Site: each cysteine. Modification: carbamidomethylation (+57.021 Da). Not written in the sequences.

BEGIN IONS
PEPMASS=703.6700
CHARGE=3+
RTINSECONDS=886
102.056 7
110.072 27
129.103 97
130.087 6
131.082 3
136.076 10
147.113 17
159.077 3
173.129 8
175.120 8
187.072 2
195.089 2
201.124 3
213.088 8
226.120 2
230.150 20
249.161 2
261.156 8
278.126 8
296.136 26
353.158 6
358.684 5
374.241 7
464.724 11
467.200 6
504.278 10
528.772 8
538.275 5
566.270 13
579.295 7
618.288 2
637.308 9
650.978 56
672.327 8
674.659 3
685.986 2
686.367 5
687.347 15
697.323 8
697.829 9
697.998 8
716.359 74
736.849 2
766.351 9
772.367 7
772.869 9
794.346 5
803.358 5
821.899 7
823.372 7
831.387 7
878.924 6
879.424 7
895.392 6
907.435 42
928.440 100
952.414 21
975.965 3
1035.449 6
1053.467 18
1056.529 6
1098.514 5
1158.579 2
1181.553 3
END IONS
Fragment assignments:
mz,ion
175.120,y1 +R
504.278,y4 +VTE
716.359,y6 +PD
358.684,y6^2+
831.387,y7 +D
928.440,y8 +P
464.724,y8^2+
1056.529,y9 +K
528.772,y9^2+
579.295,y10^2+ +T
672.327,y12^2+ +GE
736.849,y13^2+ +E
772.367,y14^2+ +A
821.899,y15^2+ +V
878.924,y16^2+ +N
907.435,y17^2+ +G
975.965,y18^2+ +H
650.978,y18^3+
674.659,y19^3+ +A
159.077,b2 +SA
296.136,b3 +H
353.158,b4 +G
467.200,b5 +N
566.270,b6 +V
637.308,b7 +A
766.351,b8 +E
823.372,b9 +G
952.414,b10 +E
1053.467,b11 +T
1181.553,b12 +K
697.323,b14^2+ +PD
803.358,b16^2+ +PD
278.126,b3-18
1035.449,b11-18
131.082,a2
538.275,a6
697.998,precursor-17^3+
173.129,internal VT-28
187.072,internal EG
195.089,internal HG
201.124,internal VT
213.088,internal PD
230.150,internal TK
102.056,imm(E)
110.072,imm(H)
697.829,b14^2+ 13C
772.869,y14^2+ 13C
879.424,y16^2+ 13C
Rank 1: SAHGNVAEGETKPDPDVTER
How sure: 99%
Runners-up: nothing close
Matched intensity: 77%; Observed mass: 2107.988 Da; Order not shown by the fragments: P15-D16, V17-E19

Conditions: Taxonomy: Homo sapiens. Experimental condition: material: blood plasma; clinical group: obesity; extract: undepleted plasma digest. MS/MS fragmentation: HCD.